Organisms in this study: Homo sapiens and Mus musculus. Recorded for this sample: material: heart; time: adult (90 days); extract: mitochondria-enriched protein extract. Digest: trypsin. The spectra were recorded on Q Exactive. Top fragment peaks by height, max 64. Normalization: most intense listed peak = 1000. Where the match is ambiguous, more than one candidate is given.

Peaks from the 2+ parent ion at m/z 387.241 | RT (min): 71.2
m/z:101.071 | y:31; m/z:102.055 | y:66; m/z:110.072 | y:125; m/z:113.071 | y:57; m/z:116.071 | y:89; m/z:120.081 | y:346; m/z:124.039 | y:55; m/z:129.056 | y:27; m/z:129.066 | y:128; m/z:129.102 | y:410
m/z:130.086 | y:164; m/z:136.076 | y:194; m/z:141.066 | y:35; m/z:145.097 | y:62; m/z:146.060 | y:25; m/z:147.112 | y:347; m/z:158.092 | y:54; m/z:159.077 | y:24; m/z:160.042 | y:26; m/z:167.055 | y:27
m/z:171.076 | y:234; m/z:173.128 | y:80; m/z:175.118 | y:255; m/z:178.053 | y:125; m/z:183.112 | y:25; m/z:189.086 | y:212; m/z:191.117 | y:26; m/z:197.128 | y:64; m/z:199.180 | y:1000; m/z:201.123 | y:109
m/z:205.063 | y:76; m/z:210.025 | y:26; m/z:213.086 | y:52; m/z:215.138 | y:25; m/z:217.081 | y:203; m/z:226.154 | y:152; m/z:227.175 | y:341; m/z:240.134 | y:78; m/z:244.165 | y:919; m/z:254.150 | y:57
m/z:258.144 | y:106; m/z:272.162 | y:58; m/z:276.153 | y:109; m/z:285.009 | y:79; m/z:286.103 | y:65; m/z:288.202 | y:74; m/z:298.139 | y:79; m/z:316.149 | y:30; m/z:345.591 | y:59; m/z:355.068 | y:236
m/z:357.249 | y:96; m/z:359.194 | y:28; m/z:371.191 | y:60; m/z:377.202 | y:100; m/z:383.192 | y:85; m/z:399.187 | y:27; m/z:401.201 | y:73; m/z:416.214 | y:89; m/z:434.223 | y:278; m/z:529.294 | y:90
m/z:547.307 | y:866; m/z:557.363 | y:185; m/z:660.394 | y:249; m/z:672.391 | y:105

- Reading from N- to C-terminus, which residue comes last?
  K, lysine.

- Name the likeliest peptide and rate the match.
  LLLGTEK - high, 99%

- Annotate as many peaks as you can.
  imm. E at 102.055 | y1-H2O at 129.102 | y1-NH3 at 130.086 | y1 at 147.112 | a2 at 199.180 | b2 at 227.175 | int LGT-H2O at 254.150 | y2-H2O at 258.144 | int LGT at 272.162 | y2 at 276.153 | y3-H2O at 359.194 | y3 at 377.202 | int LGTE at 401.201 | y4-H2O at 416.214 | y4 at 434.223 | y5-H2O at 529.294 | y5 at 547.307 | y6 at 660.394